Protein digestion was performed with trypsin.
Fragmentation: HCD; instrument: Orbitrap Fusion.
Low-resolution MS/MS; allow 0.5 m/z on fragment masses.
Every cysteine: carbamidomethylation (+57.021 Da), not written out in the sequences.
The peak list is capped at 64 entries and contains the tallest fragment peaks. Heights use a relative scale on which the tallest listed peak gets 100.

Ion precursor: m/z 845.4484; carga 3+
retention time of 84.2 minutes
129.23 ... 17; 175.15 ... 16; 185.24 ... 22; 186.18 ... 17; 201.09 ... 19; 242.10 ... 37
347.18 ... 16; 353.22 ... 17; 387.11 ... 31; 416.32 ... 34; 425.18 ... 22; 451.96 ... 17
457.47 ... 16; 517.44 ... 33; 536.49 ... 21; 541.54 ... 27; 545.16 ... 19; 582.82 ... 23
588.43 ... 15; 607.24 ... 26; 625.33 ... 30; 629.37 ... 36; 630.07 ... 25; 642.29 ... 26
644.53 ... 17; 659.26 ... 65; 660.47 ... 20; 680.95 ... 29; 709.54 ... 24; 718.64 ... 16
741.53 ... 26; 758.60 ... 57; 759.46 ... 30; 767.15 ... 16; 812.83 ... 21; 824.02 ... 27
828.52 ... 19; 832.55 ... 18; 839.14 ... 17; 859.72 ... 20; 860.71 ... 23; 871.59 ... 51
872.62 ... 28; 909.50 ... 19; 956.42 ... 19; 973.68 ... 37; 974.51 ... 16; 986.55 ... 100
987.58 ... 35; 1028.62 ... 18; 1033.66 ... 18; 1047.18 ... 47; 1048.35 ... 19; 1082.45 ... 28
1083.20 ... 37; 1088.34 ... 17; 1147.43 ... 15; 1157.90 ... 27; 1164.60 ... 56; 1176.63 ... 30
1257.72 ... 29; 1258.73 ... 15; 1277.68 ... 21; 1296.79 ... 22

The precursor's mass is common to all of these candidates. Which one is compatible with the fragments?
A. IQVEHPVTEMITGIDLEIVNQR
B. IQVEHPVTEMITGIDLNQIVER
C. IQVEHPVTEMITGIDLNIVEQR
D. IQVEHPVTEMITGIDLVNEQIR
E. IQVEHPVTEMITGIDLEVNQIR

It's D: IQVEHPVTEMITGIDLVNEQIR.

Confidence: 0.99
Fragment assignments:
- y1, 175.15
- b2, 242.10
- y3, 416.32
- b9++, 517.44
- y4, 545.16
- b10++, 582.82
- b5, 607.24
- y11++, 629.37
- y5-NH3, 642.29
- y5, 659.26
- b12-H2O++, 680.95
- b13-H2O++, 709.54
- b13++, 718.64
- y6, 758.60
- y6 M+1, 759.46
- b15++, 832.55
- y7, 871.59
- y7 M+1, 872.62
- y8, 986.55
- y8 M+1, 987.58
- y20++ or b10-NH3, 1147.43
- b10, 1164.60
- y11, 1257.72
- y11 M+1, 1258.73
- b11, 1277.68